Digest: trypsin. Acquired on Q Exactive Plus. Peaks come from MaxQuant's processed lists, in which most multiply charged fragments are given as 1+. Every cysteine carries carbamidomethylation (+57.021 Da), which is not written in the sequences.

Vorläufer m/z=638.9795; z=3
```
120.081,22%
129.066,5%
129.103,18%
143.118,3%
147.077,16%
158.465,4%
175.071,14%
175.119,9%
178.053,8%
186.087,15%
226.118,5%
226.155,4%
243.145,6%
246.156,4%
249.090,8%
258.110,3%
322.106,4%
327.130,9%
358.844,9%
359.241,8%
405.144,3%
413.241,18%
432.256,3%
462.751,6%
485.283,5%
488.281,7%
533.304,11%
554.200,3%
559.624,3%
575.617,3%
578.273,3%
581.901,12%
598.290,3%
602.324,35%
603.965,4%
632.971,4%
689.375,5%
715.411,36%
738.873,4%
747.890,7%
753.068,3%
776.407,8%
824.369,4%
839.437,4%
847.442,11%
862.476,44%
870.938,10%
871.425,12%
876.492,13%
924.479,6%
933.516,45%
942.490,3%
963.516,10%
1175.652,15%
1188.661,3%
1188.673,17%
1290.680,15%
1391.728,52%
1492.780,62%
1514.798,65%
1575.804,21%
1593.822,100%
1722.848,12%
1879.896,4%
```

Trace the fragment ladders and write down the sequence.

The uncharged mass of the precursor at m/z 638.9795 (3+) is 1913.917 Da.

y ladder, starting at 19.018 for water plus a proton, read from the C-terminus:
y1 175.119: +156.101 = R
y2 246.156: +71.037 = A
y3 359.241: +113.085 = L/I
y4 488.281: +129.040 = E
y5 602.324: +114.043 = N
y6 715.411: +113.087 = L/I
y7 862.476: +147.065 = F
y8 933.516: +71.040 = A
y10 1175.652: +242.136 = a gap that may be E + L/I, or K + N (this step gives no order)
y11 1290.680: +115.028 = D
y12 1391.728: +101.048 = T
y13 1492.780: +101.052 = T
y14 1593.822: +101.042 = T
Going from the last y ion to the whole peptide (MH+): 321.10 = an open gap

b fragments, read from the N-terminus, starting with one proton (1.007):
b2 175.071: +174.064 = a mass that would fit S + S
b3 322.106: +147.035 = M(+15.99)

Reading, N- to C-terminus: (174.064 Da)M(+15.99)TTTD(242.136 Da)AFLNELAR (unresolved stretches are given as masses). Mass does not tell L from I, so L stands for either.

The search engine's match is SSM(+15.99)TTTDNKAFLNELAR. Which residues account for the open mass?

174.064 = SS (calculated 174.064)
242.136 = NK (calculated 242.138)
Total: 1913.915 Da calculated, 1913.917 Da from the precursor.

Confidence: secure
Peak labels: 120.08 Imm-F; 147.08 a2; 175.07 b2; 175.12 y1; 243.15 internal NK; 246.16 y2; 249.09 internal M(+15.99)T; 258.11 b3-CH4SO; 322.11 b3; 359.24 y3; 405.14 b4-H2O; 488.28 y4; 602.32 y5; 632.97 prec-H2O 3+; 715.41 y6; 862.48 y7; 870.94 y15 2+; 933.52 y8; 1175.65 y10; 1290.68 y11; 1391.73 y12; 1492.78 y13; 1575.80 y14-H2O; 1593.82 y14; 1722.85 y15-H2O